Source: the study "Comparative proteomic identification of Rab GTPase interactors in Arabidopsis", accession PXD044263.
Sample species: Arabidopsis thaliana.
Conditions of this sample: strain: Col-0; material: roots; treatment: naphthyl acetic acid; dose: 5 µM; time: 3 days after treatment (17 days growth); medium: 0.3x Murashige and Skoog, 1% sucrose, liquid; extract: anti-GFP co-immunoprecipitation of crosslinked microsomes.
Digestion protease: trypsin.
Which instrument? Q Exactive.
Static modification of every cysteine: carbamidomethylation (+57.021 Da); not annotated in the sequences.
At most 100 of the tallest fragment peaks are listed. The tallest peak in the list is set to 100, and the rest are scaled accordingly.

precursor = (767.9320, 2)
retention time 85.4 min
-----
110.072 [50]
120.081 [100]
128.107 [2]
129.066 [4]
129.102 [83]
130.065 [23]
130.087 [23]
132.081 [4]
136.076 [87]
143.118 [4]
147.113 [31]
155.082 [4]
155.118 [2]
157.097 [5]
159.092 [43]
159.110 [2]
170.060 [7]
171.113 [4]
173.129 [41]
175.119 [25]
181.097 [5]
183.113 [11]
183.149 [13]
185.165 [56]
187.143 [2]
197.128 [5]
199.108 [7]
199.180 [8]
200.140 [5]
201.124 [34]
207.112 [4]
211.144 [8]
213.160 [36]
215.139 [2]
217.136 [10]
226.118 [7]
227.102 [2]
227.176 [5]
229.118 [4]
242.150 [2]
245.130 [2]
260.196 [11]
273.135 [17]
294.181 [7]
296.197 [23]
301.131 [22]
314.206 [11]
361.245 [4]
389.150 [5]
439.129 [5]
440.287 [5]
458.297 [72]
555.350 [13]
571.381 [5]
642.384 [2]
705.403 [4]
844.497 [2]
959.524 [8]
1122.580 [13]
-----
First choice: LVTVYDCLLPTLK - 0.99
Modifications: only the fixed ones
Precursor error: +1.2 ppm
Explained intensity: 48%
Bonds covered: 10 of 12
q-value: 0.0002
Protein: Protein DGS1, mitochondrial (DGS1, Q8GUK1)
Protein positions: 588-600
Ion assignments:
* 129.102 = y1-H2O
* 130.087 = y1-NH3
* 136.076 = immonium Y
* 147.113 = y1
* 185.165 = a2
* 213.160 = b2
* 260.196 = y2
* 296.197 = b3-H2O
* 314.206 = b3
* 361.245 = y3
* 389.150 = int DCL
* 439.129 = int YDC
* 440.287 = y4-H2O
* 458.297 = y4
* 571.381 = y5
* 844.497 = y7
* 959.524 = y8
* 1122.580 = y9